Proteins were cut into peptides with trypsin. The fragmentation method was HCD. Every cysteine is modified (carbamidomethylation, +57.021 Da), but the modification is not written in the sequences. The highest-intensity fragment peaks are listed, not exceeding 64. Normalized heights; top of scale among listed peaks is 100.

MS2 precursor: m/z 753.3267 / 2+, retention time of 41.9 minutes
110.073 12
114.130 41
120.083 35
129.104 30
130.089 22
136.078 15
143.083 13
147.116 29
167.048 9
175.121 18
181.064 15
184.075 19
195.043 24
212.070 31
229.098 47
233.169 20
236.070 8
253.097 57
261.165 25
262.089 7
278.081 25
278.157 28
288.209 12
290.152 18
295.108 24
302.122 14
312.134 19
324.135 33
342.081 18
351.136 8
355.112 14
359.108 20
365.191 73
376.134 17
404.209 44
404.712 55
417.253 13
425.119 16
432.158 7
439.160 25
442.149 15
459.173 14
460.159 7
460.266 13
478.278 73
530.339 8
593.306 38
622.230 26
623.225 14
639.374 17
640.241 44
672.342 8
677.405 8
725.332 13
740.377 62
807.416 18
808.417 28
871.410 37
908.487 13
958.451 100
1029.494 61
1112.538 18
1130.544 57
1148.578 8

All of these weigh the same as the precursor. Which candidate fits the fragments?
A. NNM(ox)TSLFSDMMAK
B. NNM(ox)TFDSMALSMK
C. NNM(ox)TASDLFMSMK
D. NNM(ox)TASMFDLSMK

D, which is NNM(ox)TASMFDLSMK.

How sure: near certain, 99%
Marked peaks: 958.451 [y(8)] | 365.191 [y(3)] | 478.278 [y(4)] | 740.377 [y(6)] | 1029.494 [y(9)] | 1130.544 [y(10)] | 229.098 [b(2)] | 593.306 [y(5)] | 871.410 [y(7)] | 120.083 [imm. F] | 212.070 [b(2)-NH3] | 129.104 [y(1)-H2O] | 147.116 [y(1)] | 278.157 [y(2)] | 130.089 [y(1)-NH3] | 359.108 [b(3)-NH3] | 312.134 [b(3)-CH4SO] | 1112.538 [y(10)-H2O] | 376.134 [b(3)] | 459.173 [b(4)-H2O] | 460.266 [y(4)-H2O] | 262.089 [int. NM(ox)] | 460.159 [b(4)-NH3]